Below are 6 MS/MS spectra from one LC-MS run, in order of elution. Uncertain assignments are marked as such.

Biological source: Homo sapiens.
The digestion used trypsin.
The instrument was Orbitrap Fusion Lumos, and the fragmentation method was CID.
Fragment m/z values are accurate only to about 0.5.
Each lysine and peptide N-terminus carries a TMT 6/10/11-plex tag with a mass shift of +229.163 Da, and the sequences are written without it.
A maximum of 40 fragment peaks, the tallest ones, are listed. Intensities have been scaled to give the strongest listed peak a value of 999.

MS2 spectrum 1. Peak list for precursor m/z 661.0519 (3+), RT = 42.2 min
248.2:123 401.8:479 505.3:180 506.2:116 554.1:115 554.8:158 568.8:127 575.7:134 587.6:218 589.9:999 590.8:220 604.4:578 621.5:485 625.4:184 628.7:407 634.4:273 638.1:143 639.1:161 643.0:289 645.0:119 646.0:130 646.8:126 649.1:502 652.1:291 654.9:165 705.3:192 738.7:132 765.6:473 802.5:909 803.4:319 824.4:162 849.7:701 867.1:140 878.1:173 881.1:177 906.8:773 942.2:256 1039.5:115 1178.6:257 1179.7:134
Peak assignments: no ion series assigned
Proposed sequence: unknown
Neutral mass: 1980.134 Da

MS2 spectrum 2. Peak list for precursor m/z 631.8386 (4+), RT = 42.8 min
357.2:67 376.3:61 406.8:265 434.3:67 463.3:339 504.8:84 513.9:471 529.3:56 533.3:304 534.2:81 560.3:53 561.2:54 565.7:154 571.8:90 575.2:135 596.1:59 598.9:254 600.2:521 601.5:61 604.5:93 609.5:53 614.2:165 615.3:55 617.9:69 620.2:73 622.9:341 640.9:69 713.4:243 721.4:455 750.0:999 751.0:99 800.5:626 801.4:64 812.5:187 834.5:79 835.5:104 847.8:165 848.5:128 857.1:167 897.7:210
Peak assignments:
406.8 b6++
513.9 b8++
571.8 y15+++
600.2 b4+
713.4 b5+ or b11++
721.4 y12++
750.0 y13++
800.5 y14++
812.5 b6+
847.8 y15-H2O++
857.1 y15++
Proposed sequence: GDVVIVLTGWRPGSGFTNTM(diox)R
Certainty: speculative
Next best: GDVVIVLTGW(diox)RPGSGFTNTMR [speculative]
The site of the modification is ambiguous.
Neutral mass: 2523.325 Da

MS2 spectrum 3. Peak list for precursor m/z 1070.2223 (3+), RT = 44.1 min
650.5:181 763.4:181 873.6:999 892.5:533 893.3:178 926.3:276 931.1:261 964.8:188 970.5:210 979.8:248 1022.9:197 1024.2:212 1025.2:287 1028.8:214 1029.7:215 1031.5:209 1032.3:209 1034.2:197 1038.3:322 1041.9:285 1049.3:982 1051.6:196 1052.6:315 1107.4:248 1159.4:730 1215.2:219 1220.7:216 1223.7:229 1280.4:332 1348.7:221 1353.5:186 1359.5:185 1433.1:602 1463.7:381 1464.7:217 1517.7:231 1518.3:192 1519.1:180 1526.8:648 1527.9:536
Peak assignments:
650.5 b4+
763.4 b5+
873.6 y12++
892.5 b6+
893.3 b6+ isotope
931.1 y13++
1032.3 y6+
1051.6 y15++
1107.4 b8+
1159.4 y17++
1220.7 b9+
1223.7 y18++
1280.4 y19++
1348.7 b10+
1353.5 b21++
1359.5 y21++
1433.1 y22++
1463.7 b11+
1464.7 b11+ isotope
Proposed sequence: DFSALESQLQDTQELLQ(deam)EENRQK
Certainty: speculative
Next best: DFSALESQLQDTQ(deam)ELLQEENRQK [speculative]; DFSALESQLQDTQELLQEEN(deam)RQK [speculative]; DFSALESQLQDTQELLQEENRQ(deam)K [speculative]
The site of the modification is ambiguous.
Neutral mass: 3207.645 Da

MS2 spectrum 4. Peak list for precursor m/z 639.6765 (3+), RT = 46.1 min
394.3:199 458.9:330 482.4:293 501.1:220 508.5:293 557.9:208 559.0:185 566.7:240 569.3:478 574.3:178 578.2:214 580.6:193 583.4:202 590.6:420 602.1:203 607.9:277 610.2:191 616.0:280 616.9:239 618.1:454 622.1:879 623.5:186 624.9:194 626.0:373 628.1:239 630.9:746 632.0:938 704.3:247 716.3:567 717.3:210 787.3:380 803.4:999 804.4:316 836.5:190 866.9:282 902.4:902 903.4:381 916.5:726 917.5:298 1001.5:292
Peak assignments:
394.3 y7++
482.4 y4+
501.1 y9++
508.5 b7++
557.9 y10++
569.3 y5+
704.3 b4+
716.3 y6+
717.3 y6+ isotope
787.3 y7+
803.4 b5+
804.4 b5+ isotope
836.5 b13++
902.4 y8+
903.4 y8+ isotope
916.5 b6+
917.5 b6+ isotope
1001.5 y9+
Proposed sequence: EFE(-h2o)SVLVDAFSHVAR
Certainty: speculative
Next best: E(-h2o)FESVLVDAFSHVAR [speculative]; EFES(-h2o)VLVDAFSHVAR [speculative]
The site of the modification is ambiguous.
Neutral mass: 1916.008 Da

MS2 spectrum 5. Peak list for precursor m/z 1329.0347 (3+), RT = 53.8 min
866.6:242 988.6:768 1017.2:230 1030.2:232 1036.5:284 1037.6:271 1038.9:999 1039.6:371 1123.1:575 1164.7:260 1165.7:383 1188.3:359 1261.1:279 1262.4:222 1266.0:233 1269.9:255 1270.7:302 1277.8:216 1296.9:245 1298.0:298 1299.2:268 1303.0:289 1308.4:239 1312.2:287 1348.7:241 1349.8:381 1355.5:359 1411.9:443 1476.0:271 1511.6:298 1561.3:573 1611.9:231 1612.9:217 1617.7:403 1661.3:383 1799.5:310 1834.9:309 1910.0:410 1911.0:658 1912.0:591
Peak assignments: no ion series assigned
Proposed sequence: no peptide assigned
Neutral mass: 3984.082 Da

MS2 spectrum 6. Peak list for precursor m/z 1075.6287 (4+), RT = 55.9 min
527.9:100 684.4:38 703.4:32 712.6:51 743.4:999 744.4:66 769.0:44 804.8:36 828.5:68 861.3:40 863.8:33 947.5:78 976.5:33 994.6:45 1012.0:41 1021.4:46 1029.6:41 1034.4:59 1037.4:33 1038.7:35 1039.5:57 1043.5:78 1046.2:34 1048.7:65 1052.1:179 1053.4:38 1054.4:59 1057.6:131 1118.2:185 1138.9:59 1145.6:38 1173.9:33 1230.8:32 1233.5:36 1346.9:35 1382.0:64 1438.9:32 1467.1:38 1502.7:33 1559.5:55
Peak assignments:
527.9 y7++
703.4 b4+
712.6 y11++
769.0 y12++
947.5 b6+
1052.1 y28+++
1118.2 y30+++
1138.9 y19++
1145.6 b8+
1230.8 y21++
1382.0 b24++
1467.1 b26++
Proposed sequence: VINFPFPTPPSVEALLAAEELLIALGALQPPQKAER via the M+1 peak
Certainty: good
Explained intensity: 28%
Neutral mass: 4298.486 Da (M+1 peak)